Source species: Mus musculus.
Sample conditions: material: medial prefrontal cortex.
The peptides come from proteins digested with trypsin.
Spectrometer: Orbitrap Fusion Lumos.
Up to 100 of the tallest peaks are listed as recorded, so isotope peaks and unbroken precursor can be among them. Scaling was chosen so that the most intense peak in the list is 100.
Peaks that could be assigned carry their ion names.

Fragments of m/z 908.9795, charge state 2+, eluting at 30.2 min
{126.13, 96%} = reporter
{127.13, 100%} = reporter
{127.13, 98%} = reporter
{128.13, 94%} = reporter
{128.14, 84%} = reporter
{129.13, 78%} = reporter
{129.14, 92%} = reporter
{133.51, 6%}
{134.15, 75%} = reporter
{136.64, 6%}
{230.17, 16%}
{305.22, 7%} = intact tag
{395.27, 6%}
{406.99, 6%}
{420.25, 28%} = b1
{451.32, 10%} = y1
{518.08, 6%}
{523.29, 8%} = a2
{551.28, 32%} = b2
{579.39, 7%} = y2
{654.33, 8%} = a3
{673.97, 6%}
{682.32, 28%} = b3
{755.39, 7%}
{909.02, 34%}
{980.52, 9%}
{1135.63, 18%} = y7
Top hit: [TMTpro]-DMMPQTTEQK[TMTpro] (99%)
Calculated mass: 1815.9356 Da; Mass error: +4.9 ppm; Matched intensity: 89%; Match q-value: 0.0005; Protein match: Synergin gamma (Synrg, Q5SV85); Residues: 961-970; Organism: Mus musculus; Observed mass: 1815.944 Da; Residues the ladder does not order: P4-E8